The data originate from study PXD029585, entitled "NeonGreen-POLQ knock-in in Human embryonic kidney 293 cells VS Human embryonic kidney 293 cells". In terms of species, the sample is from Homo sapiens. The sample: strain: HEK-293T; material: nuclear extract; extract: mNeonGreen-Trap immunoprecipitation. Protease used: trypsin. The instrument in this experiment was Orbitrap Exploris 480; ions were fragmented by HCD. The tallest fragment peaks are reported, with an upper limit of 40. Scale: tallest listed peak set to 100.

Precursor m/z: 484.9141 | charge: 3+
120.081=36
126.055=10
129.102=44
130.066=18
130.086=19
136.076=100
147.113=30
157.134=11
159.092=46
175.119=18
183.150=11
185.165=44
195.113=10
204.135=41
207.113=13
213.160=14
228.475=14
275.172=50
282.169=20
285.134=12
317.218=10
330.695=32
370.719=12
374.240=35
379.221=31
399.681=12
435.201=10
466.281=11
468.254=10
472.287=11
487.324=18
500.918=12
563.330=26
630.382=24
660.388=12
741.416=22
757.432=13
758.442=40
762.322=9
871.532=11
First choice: YAFHSSSWLVAGK, probability 0.90
Molecular formula: C69H97N17O18 | Calculated mass: 1451.7197 Da | Matched intensity: 49% | Backbone bonds with an ion: 5 of 12 | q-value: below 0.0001 | Protein match: T-box transcription factor TBX1 (TBX1, O43435) | Order taken from the database: Y1-W8
Annotated peaks:
147.113: y1
204.135: y2
275.172: y3
374.240: y4
487.324: y5
129.102: y1-H2O
130.086: y1-NH3
762.322: b7-H2O
207.113: a2
285.134: FH internal
120.081: F immonium
136.076: Y immonium
159.092: W immonium
Likely interfering peptide: VLQALEGLK, 2+, precursor 485.80. Ions: b2 213.160, y3 317.218, y6 630.382, y7 758.442, y8 871.532